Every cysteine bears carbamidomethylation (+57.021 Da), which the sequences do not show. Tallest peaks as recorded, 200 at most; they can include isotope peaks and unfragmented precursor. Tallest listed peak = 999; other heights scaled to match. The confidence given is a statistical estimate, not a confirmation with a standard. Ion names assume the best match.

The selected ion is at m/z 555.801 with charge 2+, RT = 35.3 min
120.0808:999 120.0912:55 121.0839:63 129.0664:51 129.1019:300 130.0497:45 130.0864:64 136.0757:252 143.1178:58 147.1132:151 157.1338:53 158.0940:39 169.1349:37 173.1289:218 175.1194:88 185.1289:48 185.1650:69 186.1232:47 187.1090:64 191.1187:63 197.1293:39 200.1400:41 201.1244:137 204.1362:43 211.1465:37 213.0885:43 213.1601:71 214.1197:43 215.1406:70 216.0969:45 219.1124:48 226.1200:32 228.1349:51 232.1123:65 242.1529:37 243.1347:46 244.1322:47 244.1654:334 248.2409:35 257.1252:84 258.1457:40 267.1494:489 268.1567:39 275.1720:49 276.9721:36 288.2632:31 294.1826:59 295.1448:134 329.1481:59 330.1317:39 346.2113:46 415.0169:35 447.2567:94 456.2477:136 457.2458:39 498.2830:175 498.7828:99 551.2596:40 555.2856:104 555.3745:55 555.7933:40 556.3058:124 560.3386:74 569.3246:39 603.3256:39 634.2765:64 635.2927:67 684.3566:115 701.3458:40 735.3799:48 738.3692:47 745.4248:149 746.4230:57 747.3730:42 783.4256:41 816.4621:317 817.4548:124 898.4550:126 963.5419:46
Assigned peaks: Imm-F at 120.0808 | Imm-F 13C at 121.0839 | AG internal at 129.0664 | y1-H2O at 129.1019 | y1-NH3 at 130.0864 | y1 at 147.1132 | y2-H2O at 186.1232 | y2-NH3 at 187.1090 | FA-CO internal at 191.1187 | IT-H2O internal at 197.1293 | y2 at 204.1362 | IT internal at 215.1406 | FA internal at 219.1124 | TAA-H2O internal at 226.1200 | QI internal at 242.1529 | TAA internal at 244.1322 | AGQ internal at 257.1252 | y3-NH3 at 258.1457 | a2 at 267.1494 | y3 at 275.1720 | b2 at 295.1448 | y4 at 346.2113 | y5 at 447.2567 | b5 at 551.2596 | y6 at 560.3386 | y8 at 745.4248 | y8 13C at 746.4230 | b7-H2O at 747.3730 | y9 at 816.4621 | y10 at 963.5419
Suggested sequence: FFAGQITAAGK
Confidence: 99%
Other candidates: n/a
Modified residues: none
Theoretical neutral mass: 1109.5869 Da
Intensity explained: 50%
Backbone bonds with an ion: 9 of 10
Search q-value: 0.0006
Residues the ladder does not order: G4-Q5

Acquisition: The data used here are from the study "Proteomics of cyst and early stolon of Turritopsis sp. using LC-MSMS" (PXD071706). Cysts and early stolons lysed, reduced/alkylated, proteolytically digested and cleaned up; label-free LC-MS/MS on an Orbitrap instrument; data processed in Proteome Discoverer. Recorded for this sample: organism: Turritopsis sp; material: cyst; treatment: mechanical injury. For digestion, trypsin was used. Note that the data were acquired on LTQ Orbitrap with HCD fragmentation.